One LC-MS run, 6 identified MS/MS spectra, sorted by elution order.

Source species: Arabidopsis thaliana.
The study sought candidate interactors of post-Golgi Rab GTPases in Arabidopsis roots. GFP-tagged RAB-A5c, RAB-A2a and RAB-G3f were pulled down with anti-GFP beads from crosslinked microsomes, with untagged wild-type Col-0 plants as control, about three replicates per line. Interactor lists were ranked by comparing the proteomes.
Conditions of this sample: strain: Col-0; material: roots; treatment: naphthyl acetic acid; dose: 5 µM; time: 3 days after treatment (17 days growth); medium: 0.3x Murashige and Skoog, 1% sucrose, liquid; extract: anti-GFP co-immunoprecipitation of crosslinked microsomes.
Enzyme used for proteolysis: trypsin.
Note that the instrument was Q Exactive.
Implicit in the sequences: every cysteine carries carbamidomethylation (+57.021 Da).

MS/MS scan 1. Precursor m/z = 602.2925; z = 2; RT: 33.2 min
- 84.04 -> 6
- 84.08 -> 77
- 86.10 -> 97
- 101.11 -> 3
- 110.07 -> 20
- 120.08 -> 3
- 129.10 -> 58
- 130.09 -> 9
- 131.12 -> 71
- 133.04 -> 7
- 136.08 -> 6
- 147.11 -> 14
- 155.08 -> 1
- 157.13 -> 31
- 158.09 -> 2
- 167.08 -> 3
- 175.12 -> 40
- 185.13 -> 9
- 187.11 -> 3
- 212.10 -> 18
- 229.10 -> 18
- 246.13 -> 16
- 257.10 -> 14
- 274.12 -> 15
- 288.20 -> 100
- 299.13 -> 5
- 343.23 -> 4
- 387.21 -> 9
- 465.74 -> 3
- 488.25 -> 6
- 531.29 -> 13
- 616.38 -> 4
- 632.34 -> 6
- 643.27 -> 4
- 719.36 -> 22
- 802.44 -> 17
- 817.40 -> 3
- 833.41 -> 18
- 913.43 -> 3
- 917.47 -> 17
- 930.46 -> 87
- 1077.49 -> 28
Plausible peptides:
  LCPNSTGADIR	0.99
Explained peaks:
- 84.04 -> 6 <unknown>
- 84.08 -> 77 <unknown>
- 86.10 -> 97 <imm(L/I)>
- 101.11 -> 3 <unknown>
- 110.07 -> 20 <unknown>
- 120.08 -> 3 <unknown>
- 129.10 -> 58 <unknown>
- 130.09 -> 9 <unknown>
- 131.12 -> 71 <unknown>
- 133.04 -> 7 <imm(C(cam))>
- 136.08 -> 6 <unknown>
- 147.11 -> 14 <unknown>
- 155.08 -> 1 <unknown>
- 157.13 -> 31 <unknown>
- 158.09 -> 2 <y1-NH3>
- 167.08 -> 3 <unknown>
- 175.12 -> 40 <y1>
- 185.13 -> 9 <unknown>
- 187.11 -> 3 <unknown>
- 212.10 -> 18 <internal-PN>
- 229.10 -> 18 <unknown>
- 246.13 -> 16 <a2>
- 257.10 -> 14 <unknown>
- 274.12 -> 15 <b2>
- 288.20 -> 100 <y2>
- 299.13 -> 5 <internal-PNS>
- 343.23 -> 4 <unknown>
- 387.21 -> 9 <unknown>
- 465.74 -> 3 <y9^2>
- 488.25 -> 6 <unknown>
- 531.29 -> 13 <y5>
- 616.38 -> 4 <unknown>
- 632.34 -> 6 <y6>
- 643.27 -> 4 <unknown>
- 719.36 -> 22 <y7>
- 802.44 -> 17 <unknown>
- 817.40 -> 3 <unknown>
- 833.41 -> 18 <y8>
- 913.43 -> 3 <y9-NH3>
- 917.47 -> 17 <unknown>
- 930.46 -> 87 <y9>
- 1077.49 -> 28 <unknown>

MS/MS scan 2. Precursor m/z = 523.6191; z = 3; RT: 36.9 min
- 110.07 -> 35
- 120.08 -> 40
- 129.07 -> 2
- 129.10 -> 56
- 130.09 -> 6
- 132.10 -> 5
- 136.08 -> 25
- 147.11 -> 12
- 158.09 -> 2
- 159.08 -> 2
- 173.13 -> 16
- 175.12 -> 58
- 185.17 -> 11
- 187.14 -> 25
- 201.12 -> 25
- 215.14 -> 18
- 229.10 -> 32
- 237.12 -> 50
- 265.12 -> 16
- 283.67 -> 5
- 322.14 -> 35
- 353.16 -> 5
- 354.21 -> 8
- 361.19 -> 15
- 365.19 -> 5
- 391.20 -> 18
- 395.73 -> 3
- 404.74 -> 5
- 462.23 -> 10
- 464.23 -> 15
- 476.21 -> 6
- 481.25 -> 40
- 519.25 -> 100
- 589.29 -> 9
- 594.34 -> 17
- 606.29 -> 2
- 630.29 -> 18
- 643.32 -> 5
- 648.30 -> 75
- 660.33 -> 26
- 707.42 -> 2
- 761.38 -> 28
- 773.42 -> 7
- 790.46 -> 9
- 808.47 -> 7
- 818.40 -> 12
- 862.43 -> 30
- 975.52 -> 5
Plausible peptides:
  KTNHLLTLEGASER	0.99
Explained peaks:
- 110.07 -> 35 <imm(H)>
- 120.08 -> 40 <unknown>
- 129.07 -> 2 <internal-GA>
- 129.10 -> 56 <unknown>
- 130.09 -> 6 <unknown>
- 132.10 -> 5 <unknown>
- 136.08 -> 25 <unknown>
- 147.11 -> 12 <unknown>
- 158.09 -> 2 <y1-NH3>
- 159.08 -> 2 <internal-AS>
- 173.13 -> 16 <unknown>
- 175.12 -> 58 <y1>
- 185.17 -> 11 <unknown>
- 187.14 -> 25 <internal-LT-CO>
- 201.12 -> 25 <unknown>
- 215.14 -> 18 <internal-LT>
- 229.10 -> 32 <unknown>
- 237.12 -> 50 <unknown>
- 265.12 -> 16 <unknown>
- 283.67 -> 5 <unknown>
- 322.14 -> 35 <unknown>
- 353.16 -> 5 <internal-TNH>
- 354.21 -> 8 <b6^2>
- 361.19 -> 15 <unknown>
- 365.19 -> 5 <internal-NHL>
- 391.20 -> 18 <y3>
- 395.73 -> 3 <b7-H2O^2>
- 404.74 -> 5 <b7^2>
- 462.23 -> 10 <y4>
- 464.23 -> 15 <b4-NH3>
- 476.21 -> 6 <unknown>
- 481.25 -> 40 <b4>
- 519.25 -> 100 <y5>
- 589.29 -> 9 <unknown>
- 594.34 -> 17 <b5>
- 606.29 -> 2 <unknown>
- 630.29 -> 18 <y6-H2O>
- 643.32 -> 5 <unknown>
- 648.30 -> 75 <y6>
- 660.33 -> 26 <unknown>
- 707.42 -> 2 <b6>
- 761.38 -> 28 <y7>
- 773.42 -> 7 <unknown>
- 790.46 -> 9 <b7-H2O>
- 808.47 -> 7 <b7>
- 818.40 -> 12 <unknown>
- 862.43 -> 30 <y8>
- 975.52 -> 5 <y9>

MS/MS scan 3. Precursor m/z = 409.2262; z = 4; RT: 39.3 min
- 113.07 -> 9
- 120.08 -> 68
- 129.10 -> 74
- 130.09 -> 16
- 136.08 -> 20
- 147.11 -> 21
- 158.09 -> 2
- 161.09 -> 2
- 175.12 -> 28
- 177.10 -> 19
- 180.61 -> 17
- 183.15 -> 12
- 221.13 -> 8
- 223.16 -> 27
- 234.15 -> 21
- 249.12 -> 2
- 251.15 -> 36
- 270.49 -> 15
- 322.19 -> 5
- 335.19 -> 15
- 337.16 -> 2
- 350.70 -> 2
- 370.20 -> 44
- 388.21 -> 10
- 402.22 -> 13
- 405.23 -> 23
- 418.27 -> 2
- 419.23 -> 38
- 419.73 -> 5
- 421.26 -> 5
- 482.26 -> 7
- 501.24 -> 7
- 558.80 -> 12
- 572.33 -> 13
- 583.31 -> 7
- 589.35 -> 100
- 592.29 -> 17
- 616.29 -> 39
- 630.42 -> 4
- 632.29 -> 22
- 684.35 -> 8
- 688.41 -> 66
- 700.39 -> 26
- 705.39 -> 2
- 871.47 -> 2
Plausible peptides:
  HIHLAQHLTTFTSK	0.99
Explained peaks:
- 113.07 -> 9 <unknown>
- 120.08 -> 68 <imm(F)>
- 129.10 -> 74 <y1-H2O>
- 130.09 -> 16 <y1-NH3>
- 136.08 -> 20 <unknown>
- 147.11 -> 21 <y1>
- 158.09 -> 2 <unknown>
- 161.09 -> 2 <unknown>
- 175.12 -> 28 <unknown>
- 177.10 -> 19 <unknown>
- 180.61 -> 17 <unknown>
- 183.15 -> 12 <unknown>
- 221.13 -> 8 <internal-TF-CO>
- 223.16 -> 27 <a2>
- 234.15 -> 21 <y2>
- 249.12 -> 2 <internal-TF>
- 251.15 -> 36 <b2>
- 270.49 -> 15 <unknown>
- 322.19 -> 5 <internal-HLA>
- 335.19 -> 15 <y3>
- 337.16 -> 2 <internal-AQH>
- 350.70 -> 2 <b6^2>
- 370.20 -> 44 <b3-H2O>
- 388.21 -> 10 <b3>
- 402.22 -> 13 <unknown>
- 405.23 -> 23 <unknown>
- 418.27 -> 2 <unknown>
- 419.23 -> 38 <unknown>
- 419.73 -> 5 <unknown>
- 421.26 -> 5 <unknown>
- 482.26 -> 7 <y4>
- 501.24 -> 7 <unknown>
- 558.80 -> 12 <unknown>
- 572.33 -> 13 <b5>
- 583.31 -> 7 <y5>
- 589.35 -> 100 <unknown>
- 592.29 -> 17 <unknown>
- 616.29 -> 39 <unknown>
- 630.42 -> 4 <unknown>
- 632.29 -> 22 <unknown>
- 684.35 -> 8 <y6>
- 688.41 -> 66 <unknown>
- 700.39 -> 26 <b6>
- 705.39 -> 2 <unknown>
- 871.47 -> 2 <unknown>

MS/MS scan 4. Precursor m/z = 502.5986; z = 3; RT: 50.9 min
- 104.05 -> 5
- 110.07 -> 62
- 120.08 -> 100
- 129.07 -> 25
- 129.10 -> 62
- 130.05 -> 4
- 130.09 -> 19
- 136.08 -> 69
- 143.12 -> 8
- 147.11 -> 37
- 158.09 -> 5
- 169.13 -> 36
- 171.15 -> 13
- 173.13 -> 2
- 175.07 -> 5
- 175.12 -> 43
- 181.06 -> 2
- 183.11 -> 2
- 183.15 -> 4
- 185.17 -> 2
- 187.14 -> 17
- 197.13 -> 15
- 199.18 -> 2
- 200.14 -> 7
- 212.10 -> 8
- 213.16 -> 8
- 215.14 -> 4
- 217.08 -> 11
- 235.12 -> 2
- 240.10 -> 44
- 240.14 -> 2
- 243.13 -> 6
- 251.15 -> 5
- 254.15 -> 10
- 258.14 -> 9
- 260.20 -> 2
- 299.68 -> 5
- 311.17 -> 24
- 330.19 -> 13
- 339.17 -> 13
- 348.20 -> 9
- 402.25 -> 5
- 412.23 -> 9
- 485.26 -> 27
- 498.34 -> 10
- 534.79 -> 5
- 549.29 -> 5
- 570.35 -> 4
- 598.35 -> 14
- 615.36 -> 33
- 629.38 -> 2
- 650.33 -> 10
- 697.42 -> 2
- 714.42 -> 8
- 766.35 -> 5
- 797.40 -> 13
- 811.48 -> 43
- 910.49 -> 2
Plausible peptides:
  (-17.03)-QQVVGTLFTHHQK	0.99
Explained peaks:
- 104.05 -> 5 <unknown>
- 110.07 -> 62 <imm(H)>
- 120.08 -> 100 <imm(F)>
- 129.07 -> 25 <unknown>
- 129.10 -> 62 <y1-H2O>
- 130.05 -> 4 <unknown>
- 130.09 -> 19 <y1-NH3>
- 136.08 -> 69 <unknown>
- 143.12 -> 8 <unknown>
- 147.11 -> 37 <y1>
- 158.09 -> 5 <unknown>
- 169.13 -> 36 <unknown>
- 171.15 -> 13 <unknown>
- 173.13 -> 2 <unknown>
- 175.07 -> 5 <unknown>
- 175.12 -> 43 <unknown>
- 181.06 -> 2 <unknown>
- 183.11 -> 2 <unknown>
- 183.15 -> 4 <unknown>
- 185.17 -> 2 <unknown>
- 187.14 -> 17 <unknown>
- 197.13 -> 15 <unknown>
- 199.18 -> 2 <unknown>
- 200.14 -> 7 <unknown>
- 212.10 -> 8 <a2>
- 213.16 -> 8 <unknown>
- 215.14 -> 4 <unknown>
- 217.08 -> 11 <unknown>
- 235.12 -> 2 <unknown>
- 240.10 -> 44 <b2>
- 240.14 -> 2 <unknown>
- 243.13 -> 6 <unknown>
- 251.15 -> 5 <unknown>
- 254.15 -> 10 <unknown>
- 258.14 -> 9 <y2-NH3>
- 260.20 -> 2 <unknown>
- 299.68 -> 5 <unknown>
- 311.17 -> 24 <a3>
- 330.19 -> 13 <unknown>
- 339.17 -> 13 <b3>
- 348.20 -> 9 <unknown>
- 402.25 -> 5 <unknown>
- 412.23 -> 9 <y3>
- 485.26 -> 27 <unknown>
- 498.34 -> 10 <unknown>
- 534.79 -> 5 <y9^2>
- 549.29 -> 5 <y4>
- 570.35 -> 4 <unknown>
- 598.35 -> 14 <unknown>
- 615.36 -> 33 <unknown>
- 629.38 -> 2 <unknown>
- 650.33 -> 10 <y5>
- 697.42 -> 2 <unknown>
- 714.42 -> 8 <unknown>
- 766.35 -> 5 <unknown>
- 797.40 -> 13 <y6>
- 811.48 -> 43 <unknown>
- 910.49 -> 2 <y7>
Probably co-isolated: HPLHLVPVNVINR (3+, m/z 503.30): 175.12 = y1 | 235.12 = b2 | 348.20 = b3 | 485.26 = b4 | 598.35 = b5 | 615.36 = y5 | 697.42 = b6 | 811.48 = y7

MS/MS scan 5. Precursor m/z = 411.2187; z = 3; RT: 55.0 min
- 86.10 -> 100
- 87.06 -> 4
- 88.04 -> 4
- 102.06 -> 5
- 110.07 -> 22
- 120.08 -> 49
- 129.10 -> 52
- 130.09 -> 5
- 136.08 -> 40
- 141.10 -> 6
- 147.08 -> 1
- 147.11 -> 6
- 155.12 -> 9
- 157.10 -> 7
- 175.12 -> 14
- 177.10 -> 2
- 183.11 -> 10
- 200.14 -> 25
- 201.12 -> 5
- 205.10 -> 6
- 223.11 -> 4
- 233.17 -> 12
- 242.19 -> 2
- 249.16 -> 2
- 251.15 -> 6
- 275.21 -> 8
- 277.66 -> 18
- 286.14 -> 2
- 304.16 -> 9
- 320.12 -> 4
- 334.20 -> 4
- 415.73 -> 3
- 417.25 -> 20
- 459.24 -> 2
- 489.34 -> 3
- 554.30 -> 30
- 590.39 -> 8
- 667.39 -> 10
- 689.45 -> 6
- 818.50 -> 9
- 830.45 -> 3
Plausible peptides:
  NLSSYIHLER	0.99
Explained peaks:
- 86.10 -> 100 <imm(L/I)>
- 87.06 -> 4 <a1>
- 88.04 -> 4 <unknown>
- 102.06 -> 5 <imm(E)>
- 110.07 -> 22 <imm(H)>
- 120.08 -> 49 <unknown>
- 129.10 -> 52 <unknown>
- 130.09 -> 5 <unknown>
- 136.08 -> 40 <imm(Y)>
- 141.10 -> 6 <unknown>
- 147.08 -> 1 <unknown>
- 147.11 -> 6 <unknown>
- 155.12 -> 9 <unknown>
- 157.10 -> 7 <unknown>
- 175.12 -> 14 <y1>
- 177.10 -> 2 <unknown>
- 183.11 -> 10 <internal-LS-H2O>
- 200.14 -> 25 <a2>
- 201.12 -> 5 <internal-LS>
- 205.10 -> 6 <unknown>
- 223.11 -> 4 <unknown>
- 233.17 -> 12 <unknown>
- 242.19 -> 2 <unknown>
- 249.16 -> 2 <unknown>
- 251.15 -> 6 <internal-IH>
- 275.21 -> 8 <unknown>
- 277.66 -> 18 <y4^2>
- 286.14 -> 2 <unknown>
- 304.16 -> 9 <y2>
- 320.12 -> 4 <unknown>
- 334.20 -> 4 <y5^2>
- 415.73 -> 3 <y6^2>
- 417.25 -> 20 <y3>
- 459.24 -> 2 <y7^2>
- 489.34 -> 3 <unknown>
- 554.30 -> 30 <y4>
- 590.39 -> 8 <unknown>
- 667.39 -> 10 <y5>
- 689.45 -> 6 <unknown>
- 818.50 -> 9 <unknown>
- 830.45 -> 3 <y6>

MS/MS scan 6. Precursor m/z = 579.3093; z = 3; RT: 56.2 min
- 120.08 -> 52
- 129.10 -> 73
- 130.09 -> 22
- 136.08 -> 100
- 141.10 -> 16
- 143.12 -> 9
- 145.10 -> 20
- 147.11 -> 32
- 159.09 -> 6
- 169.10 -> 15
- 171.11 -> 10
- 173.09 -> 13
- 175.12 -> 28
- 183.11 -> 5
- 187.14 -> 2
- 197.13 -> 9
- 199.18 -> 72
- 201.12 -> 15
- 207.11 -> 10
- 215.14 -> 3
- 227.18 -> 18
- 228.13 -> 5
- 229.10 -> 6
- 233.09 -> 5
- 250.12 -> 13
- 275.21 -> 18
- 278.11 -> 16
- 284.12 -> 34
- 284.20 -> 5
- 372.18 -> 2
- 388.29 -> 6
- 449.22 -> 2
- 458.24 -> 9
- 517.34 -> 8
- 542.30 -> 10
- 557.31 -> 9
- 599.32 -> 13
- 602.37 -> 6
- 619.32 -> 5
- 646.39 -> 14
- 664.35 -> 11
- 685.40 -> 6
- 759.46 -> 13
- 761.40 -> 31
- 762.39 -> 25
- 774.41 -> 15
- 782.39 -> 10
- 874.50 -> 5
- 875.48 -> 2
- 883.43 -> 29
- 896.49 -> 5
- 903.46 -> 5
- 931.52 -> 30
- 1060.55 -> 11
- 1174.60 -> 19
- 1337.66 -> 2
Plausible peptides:
  LLTAYNEGDIEEIKK	0.99
Explained peaks:
- 120.08 -> 52 <unknown>
- 129.10 -> 73 <y1-H2O>
- 130.09 -> 22 <y1-NH3>
- 136.08 -> 100 <imm(Y)>
- 141.10 -> 16 <unknown>
- 143.12 -> 9 <unknown>
- 145.10 -> 20 <unknown>
- 147.11 -> 32 <y1>
- 159.09 -> 6 <unknown>
- 169.10 -> 15 <unknown>
- 171.11 -> 10 <unknown>
- 173.09 -> 13 <unknown>
- 175.12 -> 28 <unknown>
- 183.11 -> 5 <unknown>
- 187.14 -> 2 <unknown>
- 197.13 -> 9 <unknown>
- 199.18 -> 72 <a2>
- 201.12 -> 15 <unknown>
- 207.11 -> 10 <unknown>
- 215.14 -> 3 <unknown>
- 227.18 -> 18 <b2>
- 228.13 -> 5 <unknown>
- 229.10 -> 6 <unknown>
- 233.09 -> 5 <unknown>
- 250.12 -> 13 <unknown>
- 275.21 -> 18 <y2>
- 278.11 -> 16 <unknown>
- 284.12 -> 34 <unknown>
- 284.20 -> 5 <unknown>
- 372.18 -> 2 <internal-IEE>
- 388.29 -> 6 <y3>
- 449.22 -> 2 <unknown>
- 458.24 -> 9 <unknown>
- 517.34 -> 8 <y4>
- 542.30 -> 10 <unknown>
- 557.31 -> 9 <unknown>
- 599.32 -> 13 <unknown>
- 602.37 -> 6 <unknown>
- 619.32 -> 5 <unknown>
- 646.39 -> 14 <y5>
- 664.35 -> 11 <unknown>
- 685.40 -> 6 <unknown>
- 759.46 -> 13 <y6>
- 761.40 -> 31 <unknown>
- 762.39 -> 25 <unknown>
- 774.41 -> 15 <unknown>
- 782.39 -> 10 <unknown>
- 874.50 -> 5 <y7>
- 875.48 -> 2 <unknown>
- 883.43 -> 29 <unknown>
- 896.49 -> 5 <unknown>
- 903.46 -> 5 <unknown>
- 931.52 -> 30 <y8>
- 1060.55 -> 11 <y9>
- 1174.60 -> 19 <y10>
- 1337.66 -> 2 <y11>